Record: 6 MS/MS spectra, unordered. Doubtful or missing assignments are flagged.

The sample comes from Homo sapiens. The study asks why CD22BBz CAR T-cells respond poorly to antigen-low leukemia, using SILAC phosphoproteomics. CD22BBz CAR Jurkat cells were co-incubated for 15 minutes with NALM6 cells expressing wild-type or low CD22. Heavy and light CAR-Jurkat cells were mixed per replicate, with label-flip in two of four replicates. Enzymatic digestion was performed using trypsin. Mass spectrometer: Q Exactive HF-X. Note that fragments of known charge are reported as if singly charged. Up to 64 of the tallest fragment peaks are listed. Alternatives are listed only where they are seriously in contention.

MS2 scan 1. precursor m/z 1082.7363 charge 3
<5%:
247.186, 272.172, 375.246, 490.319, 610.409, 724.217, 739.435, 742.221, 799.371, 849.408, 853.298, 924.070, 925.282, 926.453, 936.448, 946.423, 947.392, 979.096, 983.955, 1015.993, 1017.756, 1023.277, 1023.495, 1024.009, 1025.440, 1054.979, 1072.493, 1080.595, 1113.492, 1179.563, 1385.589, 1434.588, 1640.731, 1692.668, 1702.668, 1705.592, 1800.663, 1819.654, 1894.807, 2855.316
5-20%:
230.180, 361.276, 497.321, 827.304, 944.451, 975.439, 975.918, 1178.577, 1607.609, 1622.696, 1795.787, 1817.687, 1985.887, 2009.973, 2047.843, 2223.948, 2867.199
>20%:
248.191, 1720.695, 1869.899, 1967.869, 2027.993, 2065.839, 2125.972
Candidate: IS(ph)DSES(ph)EDPPRNQAS(ph)DS(ph)ENEELPKPR - 15%; IS(ph)DS(ph)ESEDPPRNQAS(ph)DS(ph)ENEELPKPR - 10%; IS(ph)DS(ph)ES(ph)EDPPRNQAS(ph)DSENEELPKPR - 10%; IS(ph)DS(ph)ES(ph)EDPPRNQASDS(ph)ENEELPKPR - 10%; anything else - 55%
Too few site-determining ions to place the modification firmly.
Observed mass: 3245.187 Da
Matched peaks (best match): 272.172 y2, 497.321 y4, 610.409 y5, 739.435 y6, 2223.948 y18, 1023.277 b8, 2125.972 y18-H3PO4, 1434.588 y24-H3PO4^2, 925.282 b8-H3PO4

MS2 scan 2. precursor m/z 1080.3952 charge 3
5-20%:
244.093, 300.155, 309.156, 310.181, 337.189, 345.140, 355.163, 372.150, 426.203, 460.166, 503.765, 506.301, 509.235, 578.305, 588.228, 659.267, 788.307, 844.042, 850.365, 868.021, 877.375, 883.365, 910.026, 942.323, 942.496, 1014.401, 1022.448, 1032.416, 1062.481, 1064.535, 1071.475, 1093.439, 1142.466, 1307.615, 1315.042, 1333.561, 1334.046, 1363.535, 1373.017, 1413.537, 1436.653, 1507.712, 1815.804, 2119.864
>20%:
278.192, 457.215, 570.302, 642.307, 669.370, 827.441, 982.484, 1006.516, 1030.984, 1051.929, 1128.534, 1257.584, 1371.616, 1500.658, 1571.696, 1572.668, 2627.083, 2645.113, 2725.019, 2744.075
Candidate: VAEPGAEATS(ph)S(ph)TGEES(ph)GS(ph)EHPPAVPM(ox)HNK - 10%; VAEPGAEAT(ph)S(ph)STGEES(ph)GS(ph)EHPPAVPM(ox)HNK - 5%; VAEPGAEATSS(ph)T(ph)GEES(ph)GS(ph)EHPPAVPM(ox)HNK - 5%; VAEPGAEAT(ph)SS(ph)TGEES(ph)GS(ph)EHPPAVPM(ox)HNK - 5%; anything else - 75%
Too few site-determining ions to place the modification firmly.
Observed mass: 3238.164 Da
Matched peaks (best match): 642.307 y5, 1006.516 y9, 503.765 y9^2, 300.155 b3, 578.305 y5-CH4SO, 1373.017 y25-H3PO4^2

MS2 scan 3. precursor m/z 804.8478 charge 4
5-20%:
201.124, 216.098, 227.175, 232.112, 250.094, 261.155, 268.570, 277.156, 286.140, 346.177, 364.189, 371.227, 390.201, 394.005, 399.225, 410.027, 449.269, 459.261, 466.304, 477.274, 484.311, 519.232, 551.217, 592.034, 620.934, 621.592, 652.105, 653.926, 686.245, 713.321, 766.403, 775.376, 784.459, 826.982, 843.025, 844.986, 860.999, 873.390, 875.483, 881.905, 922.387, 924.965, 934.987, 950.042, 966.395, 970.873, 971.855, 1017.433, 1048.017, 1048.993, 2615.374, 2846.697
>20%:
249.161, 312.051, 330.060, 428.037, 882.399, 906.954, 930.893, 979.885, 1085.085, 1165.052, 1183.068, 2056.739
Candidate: LYSLLGIDLTAPSNNS(ph)S(ph)PRDS(ph)PC(cam)KENK - 40%; LYSLLGIDLTAPS(ph)NNSS(ph)PRDS(ph)PC(cam)KENK - 20%; LYSLLGIDLTAPS(ph)NNS(ph)SPRDS(ph)PC(cam)KENK - 15%; LYSLLGIDLTAPS(ph)NNS(ph)S(ph)PRDSPC(cam)KENK - 10%
Too few site-determining ions to place the modification firmly.
Observed mass: 3215.362 Da
Matched peaks (best match): 261.155 y2, 390.201 y3, 775.376 y6, 2056.739 y16, 686.245 y16^3, 277.156 b2, 364.189 b3, 477.274 b4, 875.483 b8, 979.885 y16-H3PO4^2, 346.177 b3-H2O, 459.261 b4-H2O, 249.161 a2

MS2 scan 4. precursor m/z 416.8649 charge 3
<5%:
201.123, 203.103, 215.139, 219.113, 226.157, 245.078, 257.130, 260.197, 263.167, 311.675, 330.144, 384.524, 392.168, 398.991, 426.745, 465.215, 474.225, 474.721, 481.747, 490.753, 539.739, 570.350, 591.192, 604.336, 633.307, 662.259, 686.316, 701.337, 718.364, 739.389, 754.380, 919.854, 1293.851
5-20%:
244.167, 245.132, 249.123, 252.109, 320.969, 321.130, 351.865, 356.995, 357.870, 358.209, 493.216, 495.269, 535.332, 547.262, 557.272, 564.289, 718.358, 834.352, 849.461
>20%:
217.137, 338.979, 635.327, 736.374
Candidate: GIMITAS(ph)HNPK - 98%
Precursor error: -0.4 ppm
Observed mass: 1247.573 Da
Matched peaks: 244.167 y2, 358.209 y3, 495.269 y4, 662.259 y5, 834.352 y7, 474.225 y8^2, 539.739 y9^2, 226.157 y2-H2O, 564.289 y5-H3PO4, 635.327 y6-H3PO4, 736.374 y7-H3PO4, 849.461 y8-H3PO4, 465.215 y8-H2O^2, 490.753 y9-H3PO4^2, 215.139 int. IT, 217.137 int. IM-CO, 245.132 int. IM, 252.109 int. HN

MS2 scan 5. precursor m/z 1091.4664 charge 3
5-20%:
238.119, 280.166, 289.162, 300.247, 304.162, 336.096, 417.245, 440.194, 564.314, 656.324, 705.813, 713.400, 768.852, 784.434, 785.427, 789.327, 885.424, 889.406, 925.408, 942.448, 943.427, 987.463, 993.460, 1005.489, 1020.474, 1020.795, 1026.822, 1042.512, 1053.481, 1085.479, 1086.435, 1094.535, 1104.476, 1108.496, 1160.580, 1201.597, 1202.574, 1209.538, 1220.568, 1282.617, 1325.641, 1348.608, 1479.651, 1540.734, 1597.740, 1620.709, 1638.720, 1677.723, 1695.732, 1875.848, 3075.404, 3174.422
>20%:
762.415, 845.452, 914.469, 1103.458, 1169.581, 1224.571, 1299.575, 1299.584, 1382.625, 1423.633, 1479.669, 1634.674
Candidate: VSGTLDT(ph)PEKTVDSQGPT(ph)PVC(cam)T(ph)PTFLER - 50%; VSGT(ph)LDTPEKTVDSQGPT(ph)PVC(cam)T(ph)PTFLER - 20%; VS(ph)GTLDTPEKTVDSQGPT(ph)PVC(cam)T(ph)PTFLER - 20%
Too few site-determining ions to place the modification firmly.
Observed mass: 3271.377 Da
Matched peaks (best match): 304.162 y2, 417.245 y3, 564.314 y4, 762.415 y6, 943.427 y7, 1103.458 y8, 1299.584 y10, 789.327 y12^2, 1634.674 y13, 1108.496 b10, 1209.538 b11, 1423.633 b13, 1638.720 b15, 1695.732 b16, 1085.479 b20^2, 845.452 y7-H3PO4, 925.408 y7-H2O, 1005.489 y8-H3PO4, 1086.435 y8-NH3, 1201.597 y10-H3PO4, 1382.625 y11-H3PO4, 1479.669 y12-H3PO4, 768.852 y13-H3PO4^2, 656.324 b7-H3PO4, 1540.734 b15-H3PO4, 1620.709 b15-H2O, 1677.723 b16-H2O, 1875.848 b18-H3PO4, 336.096 int. GPT(ph)

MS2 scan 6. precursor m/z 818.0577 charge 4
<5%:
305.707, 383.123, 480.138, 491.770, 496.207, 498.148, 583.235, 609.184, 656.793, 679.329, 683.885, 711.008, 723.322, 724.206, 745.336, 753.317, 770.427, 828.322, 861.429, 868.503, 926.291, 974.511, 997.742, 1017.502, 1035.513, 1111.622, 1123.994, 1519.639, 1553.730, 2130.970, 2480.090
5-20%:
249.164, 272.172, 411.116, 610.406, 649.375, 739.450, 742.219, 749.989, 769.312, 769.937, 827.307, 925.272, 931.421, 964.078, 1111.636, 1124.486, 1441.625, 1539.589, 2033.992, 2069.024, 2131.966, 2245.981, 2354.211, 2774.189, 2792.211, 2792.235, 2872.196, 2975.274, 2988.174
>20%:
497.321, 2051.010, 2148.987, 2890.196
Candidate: IS(ph)DS(ph)ESEDPPRHQAS(ph)DS(ph)ENEELPKPR - 55%; IS(ph)DSES(ph)EDPPRHQAS(ph)DS(ph)ENEELPKPR - 20%; ISDS(ph)ES(ph)EDPPRHQAS(ph)DS(ph)ENEELPKPR - 10%; anything else - 15%
Too few site-determining ions to place the modification firmly.
Observed mass: 3268.202 Da
Matched peaks (best match): 272.172 y2, 497.321 y4, 249.164 y4^2, 610.406 y5, 305.707 y5^2, 739.450 y6, 491.770 y8^2, 1123.994 y18^2, 2148.987 y18-H3PO4, 2480.090 y21-H3PO4, 1124.486 y18^2 13C